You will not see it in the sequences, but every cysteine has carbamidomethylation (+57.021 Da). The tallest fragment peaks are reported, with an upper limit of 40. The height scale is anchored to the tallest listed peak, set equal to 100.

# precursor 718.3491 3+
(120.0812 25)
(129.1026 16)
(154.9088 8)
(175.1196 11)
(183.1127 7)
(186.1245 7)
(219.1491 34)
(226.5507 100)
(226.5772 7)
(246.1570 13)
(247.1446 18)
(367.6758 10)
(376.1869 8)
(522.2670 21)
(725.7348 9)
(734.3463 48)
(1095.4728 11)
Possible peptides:
* FVELKQEIANSCPDFEAR 90%
Modified residues: only the fixed ones; Theoretical neutral mass: 2152.0259 Da; Error: -0.2 ppm; Bonds covered: 6 of 17; Protein: DUF1479-domain-containing protein (FOMPIDRAFT_1027188, S8ERG6); Residues: 13-30; Stretches of unproven order: F1-V2, L4-C12, P13-D14, F15-E16
Matched peaks: 734.3463 (y6), 219.1491 (a2), 120.0812 (imm. F), 522.2670 (y4), 247.1446 (b2), 246.1570 (y2), 175.1196 (y1), 367.6758 (y6++), 376.1869 (b3)

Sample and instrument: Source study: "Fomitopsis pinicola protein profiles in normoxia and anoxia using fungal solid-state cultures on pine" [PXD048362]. The sample was taken from Fomitopsis pinicola. The digesting enzyme was trypsin. Acquisition instrument: Orbitrap Exploris 480.